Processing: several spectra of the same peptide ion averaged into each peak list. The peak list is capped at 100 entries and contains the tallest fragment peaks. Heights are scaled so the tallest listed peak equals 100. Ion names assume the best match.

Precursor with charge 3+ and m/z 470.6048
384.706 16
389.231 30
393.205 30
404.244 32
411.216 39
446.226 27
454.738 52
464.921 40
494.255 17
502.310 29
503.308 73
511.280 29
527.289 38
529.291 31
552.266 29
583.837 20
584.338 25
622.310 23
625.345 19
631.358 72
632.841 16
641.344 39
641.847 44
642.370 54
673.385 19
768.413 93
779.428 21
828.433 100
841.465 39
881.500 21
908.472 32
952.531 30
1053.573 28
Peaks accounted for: 389.231 y3 +LEK, 502.310 y4 +I, 631.358 y5 +E, 768.413 y6 +H, 384.706 y6^2+, 881.500 y7 +I, 952.531 y8 +A, 1053.573 y9 +T, 527.289 y9^2+, 583.837 y10^2+ +L, 641.344 y11^2+ +D, 529.291 b5, 642.370 b6 +I, 779.428 b7 +H, 908.472 b8 +E, 454.738 b8^2+, 511.280 b9^2+ +I, 632.841 y11-17^2+, 625.345 b6-17, 446.226 b8-17^2+, 464.921 p-17^3+, 584.338 y10^2+ iso1, 641.847 y11^2+ iso1
Match: KDLTAIHEILEK
Reliability: firm, 99%
Elemental formula: C63H108N16O20
Explained intensity: 67%
Order taken from the database: L10-K12

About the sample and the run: Origin (species): Zea mays. Dissociation method: CID.